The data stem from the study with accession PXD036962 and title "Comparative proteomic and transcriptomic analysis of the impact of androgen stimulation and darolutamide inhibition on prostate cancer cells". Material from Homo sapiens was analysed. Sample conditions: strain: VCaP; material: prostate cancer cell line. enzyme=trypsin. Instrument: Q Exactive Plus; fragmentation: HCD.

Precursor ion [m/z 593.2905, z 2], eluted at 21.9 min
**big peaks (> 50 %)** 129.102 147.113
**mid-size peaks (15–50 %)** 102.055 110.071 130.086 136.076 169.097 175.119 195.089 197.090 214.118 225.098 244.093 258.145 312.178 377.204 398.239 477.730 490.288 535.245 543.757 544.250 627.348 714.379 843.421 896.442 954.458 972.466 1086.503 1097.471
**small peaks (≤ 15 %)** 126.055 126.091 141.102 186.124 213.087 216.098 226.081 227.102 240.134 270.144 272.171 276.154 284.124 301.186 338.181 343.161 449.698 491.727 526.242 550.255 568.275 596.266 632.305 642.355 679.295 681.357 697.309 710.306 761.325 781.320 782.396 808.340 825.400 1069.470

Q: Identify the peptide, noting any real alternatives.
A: VNEESHLTEK
Reliability: secure, 99%
Other contenders: n/a

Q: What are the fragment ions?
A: imm E at 102.055, imm H at 110.071, y(1)-H2O at 129.102, y(1)-NH3 at 130.086, y(1) at 147.113, a(2) at 186.124, b(2)-NH3 at 197.090, b(2) at 214.118, internal NE-CO at 216.098, internal SH at 225.098, internal NE-H2O at 226.081, internal NE at 244.093, y(2)-H2O at 258.145, y(2) at 276.154, internal SHL at 338.181, b(3) at 343.161, y(3) at 377.204, y(8)-H2O++ at 477.730, y(4) at 490.288, y(9)-NH3++ at 535.245, y(9)++ at 543.757, y(5) at 627.348, y(6) at 714.379, y(7)-H2O at 825.400, y(7) at 843.421, y(8)-H2O at 954.458, y(8) at 972.466, y(9)-NH3 at 1069.470, y(9) at 1086.503